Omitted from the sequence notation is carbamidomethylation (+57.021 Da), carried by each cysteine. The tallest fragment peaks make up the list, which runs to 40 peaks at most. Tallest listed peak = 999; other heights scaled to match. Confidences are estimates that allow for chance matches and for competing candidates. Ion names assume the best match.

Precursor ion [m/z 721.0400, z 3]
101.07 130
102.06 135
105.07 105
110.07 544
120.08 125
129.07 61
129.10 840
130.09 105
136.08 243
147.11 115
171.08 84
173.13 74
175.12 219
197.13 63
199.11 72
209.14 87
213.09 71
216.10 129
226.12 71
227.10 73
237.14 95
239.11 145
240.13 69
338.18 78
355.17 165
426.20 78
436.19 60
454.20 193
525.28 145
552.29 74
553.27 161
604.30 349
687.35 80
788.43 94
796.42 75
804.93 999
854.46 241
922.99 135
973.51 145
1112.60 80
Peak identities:
ion	m/z
y1 +R	175.12
y6	604.30
y8 +AL	788.43
y11 +PVQ	1112.60
y15^2+	804.93
y16^2+ +V	854.46
y17^2+ +H	922.99
y18^2+ +T	973.51
b2 +SQ	216.10
b4 +TH	454.20
b5 +V	553.27
b12^2+	687.35
y15-NH3^2+	796.42
b4-H2O	436.19
a5	525.28
internal VP	197.13
internal EP-CO	199.11
internal HV-CO	209.14
internal EP	227.10
internal HV	237.14
internal TH	239.11
internal THV	338.18
immonium Q	101.07
immonium E	102.06
immonium H	110.07
Best hit: SQTHVPNREPVQALPSSASR - 90%
Precursor error: -2.5 ppm; Bonds covered: 8 of 19; Protein: RNA polymerase II elongation factor ELL3 (ELL3, Q9HB65); Protein positions: 191-210

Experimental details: This one is from Homo sapiens. Sample details: strain: ZR-75-1; material: cultured breast cancer cells; health: breast carcinoma cell line; method: label-free LC-MS/MS, Q Exactive. Protein digestion was performed with trypsin. Ions fragmented via HCD.